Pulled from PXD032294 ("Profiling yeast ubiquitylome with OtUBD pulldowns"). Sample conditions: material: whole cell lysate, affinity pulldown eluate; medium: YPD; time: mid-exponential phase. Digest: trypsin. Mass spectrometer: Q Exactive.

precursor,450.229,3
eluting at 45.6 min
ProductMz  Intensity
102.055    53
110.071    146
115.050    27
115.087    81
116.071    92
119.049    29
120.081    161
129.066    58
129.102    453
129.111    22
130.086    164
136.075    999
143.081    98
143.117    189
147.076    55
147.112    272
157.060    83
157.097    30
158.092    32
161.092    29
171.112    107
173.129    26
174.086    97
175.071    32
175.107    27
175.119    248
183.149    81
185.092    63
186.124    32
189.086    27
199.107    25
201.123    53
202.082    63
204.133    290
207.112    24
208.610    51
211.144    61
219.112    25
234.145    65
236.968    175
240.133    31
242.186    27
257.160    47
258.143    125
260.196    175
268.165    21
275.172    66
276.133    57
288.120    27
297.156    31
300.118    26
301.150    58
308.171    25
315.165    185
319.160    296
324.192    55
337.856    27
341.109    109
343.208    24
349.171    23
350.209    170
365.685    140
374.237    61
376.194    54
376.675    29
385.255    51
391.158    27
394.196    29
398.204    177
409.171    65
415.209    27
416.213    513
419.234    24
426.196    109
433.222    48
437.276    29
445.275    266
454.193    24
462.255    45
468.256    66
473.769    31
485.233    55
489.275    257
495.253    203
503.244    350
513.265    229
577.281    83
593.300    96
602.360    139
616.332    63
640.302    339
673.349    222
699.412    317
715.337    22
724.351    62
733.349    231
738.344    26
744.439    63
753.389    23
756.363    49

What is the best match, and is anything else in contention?
- KADPTYGISPN[Deamidated]GK (prob. 99%)

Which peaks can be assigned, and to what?
| m/z | ion |
|---|---|
| 129.102 | y1-18 |
| 130.086 | y1-17 |
| 136.075 | Imm-Y |
| 147.112 | y1 |
| 186.124 | y2-18 |
| 204.133 | y2 |
| 208.610 | y4(2+) |
| 240.133 | GIS-18 internal |
| 258.143 | GIS internal |
| 297.156 | b3-18 |
| 300.118 | SPN[Deamidated] internal |
| 301.150 | y3-18 |
| 315.165 | b3 |
| 319.160 | y3 |
| 398.204 | y4-18 |
| 415.209 | b8-17(2+) |
| 416.213 | y4 |
| 485.233 | y5-18 |
| 495.253 | b5-18 |
| 503.244 | y5 |
| 513.265 | b5 |
| 616.332 | y6 |
| 673.349 | y7 |
| 715.337 | b7-18 |
| 733.349 | b7 |

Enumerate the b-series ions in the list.
b3, b5 and b7.

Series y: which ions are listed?
y1, y2, y3, y4, y5, y6 and y7.

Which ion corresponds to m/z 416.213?
m/z 416.213 is due to y4, that is, the last 4 residues (PNGK), charge 1+.

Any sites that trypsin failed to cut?
1 altogether: after K1.